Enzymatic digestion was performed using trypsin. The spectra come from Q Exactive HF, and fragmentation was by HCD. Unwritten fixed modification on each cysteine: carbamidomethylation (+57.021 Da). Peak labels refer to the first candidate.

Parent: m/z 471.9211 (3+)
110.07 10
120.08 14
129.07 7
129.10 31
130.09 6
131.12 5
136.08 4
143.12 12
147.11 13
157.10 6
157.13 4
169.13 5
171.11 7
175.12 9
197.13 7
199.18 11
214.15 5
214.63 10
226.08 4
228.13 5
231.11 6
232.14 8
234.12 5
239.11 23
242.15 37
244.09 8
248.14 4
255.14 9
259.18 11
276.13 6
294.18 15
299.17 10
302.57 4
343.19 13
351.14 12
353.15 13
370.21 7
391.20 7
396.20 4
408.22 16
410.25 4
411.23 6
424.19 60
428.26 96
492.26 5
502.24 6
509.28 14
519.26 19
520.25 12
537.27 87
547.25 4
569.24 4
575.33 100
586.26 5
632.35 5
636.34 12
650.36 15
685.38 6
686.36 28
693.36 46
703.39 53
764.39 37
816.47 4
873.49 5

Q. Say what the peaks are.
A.
147.11: y1
294.18: y2
408.22: y3
636.34: y5
693.36: y6
764.39: y7
239.11: b2
353.15: b3
424.19: b4
537.27: b5
650.36: b6
129.10: y1-H2O
130.09: y1-NH3
520.25: b5-NH3
632.35: b6-H2O
703.39: b7-H2O
396.20: a4
509.28: a5
129.07: internal AG
157.10: internal GV
226.08: internal EN-H2O
228.13: internal AGV
242.15: internal IAG
244.09: internal EN
299.17: internal NAL
110.07: imm H
120.08: imm F

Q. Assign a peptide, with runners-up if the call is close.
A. THNALIAGVENFK, probability 99%

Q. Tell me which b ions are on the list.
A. b2, b3, b4, b5 and b6.

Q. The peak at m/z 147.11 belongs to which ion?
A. The peak at m/z 147.11 belongs to y1, i.e. the last residue (K), charge 1+.

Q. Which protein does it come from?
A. RanBP2-type domain-containing protein (GEV33_013124, A0A8J6H7W6), residues 414 to 426.

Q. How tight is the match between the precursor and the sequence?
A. The theoretical m/z is 471.9210, which gives an error of +0.2 ppm.